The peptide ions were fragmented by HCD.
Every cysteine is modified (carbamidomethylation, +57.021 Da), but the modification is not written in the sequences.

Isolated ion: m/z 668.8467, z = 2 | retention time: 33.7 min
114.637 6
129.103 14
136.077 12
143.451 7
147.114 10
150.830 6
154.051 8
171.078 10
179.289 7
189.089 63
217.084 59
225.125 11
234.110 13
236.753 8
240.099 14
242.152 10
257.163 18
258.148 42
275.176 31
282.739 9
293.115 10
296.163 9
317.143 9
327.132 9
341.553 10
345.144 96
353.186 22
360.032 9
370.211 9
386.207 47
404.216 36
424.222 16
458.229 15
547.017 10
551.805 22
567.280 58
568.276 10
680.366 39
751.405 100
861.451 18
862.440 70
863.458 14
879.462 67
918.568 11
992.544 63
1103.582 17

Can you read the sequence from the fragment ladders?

The precursor sits at m/z 668.8467 with charge 2+, so the neutral mass is 1335.679 Da.

y ladder from the C-terminus, baseline water + proton = 19.018:
y1 147.114: +128.096 = K
y2 275.176: +128.062 = Q
y3 404.216: +129.040 = E
y4 567.280: +163.064 = Y
y5 680.366: +113.086 = L/I
y6 751.405: +71.039 = A
y7 879.462: +128.057 = Q
y8 992.544: +113.082 = L/I
The gap from the last y ion to the whole peptide (MH+) is 344.14, which corresponds to a gap, not read here

b ions read from the N-terminal end; the starting point is a proton (1.007):
b2 217.084: +216.077 = possibly D + T, or E + S (order not shown)
b3 345.144: +128.060 = Q
b4 458.229: +113.085 = L/I

Together the steps give (216.077 Da)QLQALYEQK, with each open stretch written as its mass. L stands for leucine or isoleucine, which have the same mass.

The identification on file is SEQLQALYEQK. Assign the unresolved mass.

SE weighs 216.075, for the gap of 216.077.
The peptide's calculated mass is 1335.667 Da.

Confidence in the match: 99%
Peak identities: 147.114 = y1, 275.176 = y2, 404.216 = y3, 567.280 = y4, 680.366 = y5, 751.405 = y6, 879.462 = y7, 992.544 = y8, 217.084 = b2, 345.144 = b3, 458.229 = b4, 129.103 = y1-18, 257.163 = y2-18, 258.148 = y2-17, 386.207 = y3-18, 861.451 = y7-18, 862.440 = y7-17, 1103.582 = y9-17, 551.805 = y9-18^2, 327.132 = b3-18, 568.276 = b5-18, 189.089 = a2, 317.143 = a3, 242.152 = QL internal, 293.115 = YE internal, 370.211 = QLQ internal, 136.077 = immonium Y